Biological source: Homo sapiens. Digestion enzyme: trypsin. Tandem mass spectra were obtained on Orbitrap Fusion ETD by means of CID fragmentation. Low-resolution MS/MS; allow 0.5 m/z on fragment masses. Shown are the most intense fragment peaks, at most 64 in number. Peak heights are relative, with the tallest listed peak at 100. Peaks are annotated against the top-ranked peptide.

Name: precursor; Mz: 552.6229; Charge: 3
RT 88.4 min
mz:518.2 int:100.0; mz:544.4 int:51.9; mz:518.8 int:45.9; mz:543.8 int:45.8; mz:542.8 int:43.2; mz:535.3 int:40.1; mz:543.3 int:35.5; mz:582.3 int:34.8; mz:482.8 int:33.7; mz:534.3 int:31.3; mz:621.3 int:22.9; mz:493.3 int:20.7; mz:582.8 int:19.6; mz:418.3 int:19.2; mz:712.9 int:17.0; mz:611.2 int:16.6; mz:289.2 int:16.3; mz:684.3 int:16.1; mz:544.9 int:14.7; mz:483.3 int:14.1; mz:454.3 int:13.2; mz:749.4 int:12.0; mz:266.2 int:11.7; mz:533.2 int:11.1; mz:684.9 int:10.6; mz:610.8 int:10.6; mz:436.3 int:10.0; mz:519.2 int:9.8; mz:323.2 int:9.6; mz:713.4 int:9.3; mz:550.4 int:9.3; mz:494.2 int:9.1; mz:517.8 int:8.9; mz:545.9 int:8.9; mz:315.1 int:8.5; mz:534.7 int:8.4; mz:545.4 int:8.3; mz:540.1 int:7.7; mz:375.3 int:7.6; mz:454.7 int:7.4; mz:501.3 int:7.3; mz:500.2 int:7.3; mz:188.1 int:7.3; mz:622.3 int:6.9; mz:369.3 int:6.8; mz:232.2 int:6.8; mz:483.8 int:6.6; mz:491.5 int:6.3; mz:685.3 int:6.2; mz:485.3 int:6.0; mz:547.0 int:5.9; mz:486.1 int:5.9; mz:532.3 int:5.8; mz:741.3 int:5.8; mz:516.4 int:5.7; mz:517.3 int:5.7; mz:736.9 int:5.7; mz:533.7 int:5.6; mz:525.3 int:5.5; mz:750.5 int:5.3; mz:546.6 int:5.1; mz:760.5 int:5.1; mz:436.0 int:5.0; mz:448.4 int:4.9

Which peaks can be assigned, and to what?
232.2 (y2 +GR), 289.2 (y3 +G), 436.3 (y4 +F), 493.3 (y5 +G), 550.4 (y6 +G), 621.3 (y7 +A), 749.4 (y9 +GA), 375.3 (y9^2), 534.3 (y13^2), 760.5 (b7), 454.3 (b8^2 +F), 482.8 (b9^2 +G), 518.2 (b10^2 +A), 582.3 (b12^2 +AG), 611.2 (b13^2 +G), 684.3 (b14^2 +F), 712.9 (b15^2 +G), 741.3 (b16^2 +G), 533.2 (y6-NH3), 494.2 (y5 iso1), 622.3 (y7 iso1), 750.5 (y9 iso1)

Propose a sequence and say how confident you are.
(itraq8)-VAGGGGGFGAAGGFGGR
Posterior probability: 99%

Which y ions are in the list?
y2, y3, y4, y5, y6, y7, y9 and y13.

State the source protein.
Keratin, type II cytoskeletal 2 epidermal (KRT2, P35908), residues 76 to 92.

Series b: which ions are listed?
b7, b8, b9, b10, b12, b13, b14, b15 and b16.

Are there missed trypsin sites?
There are none.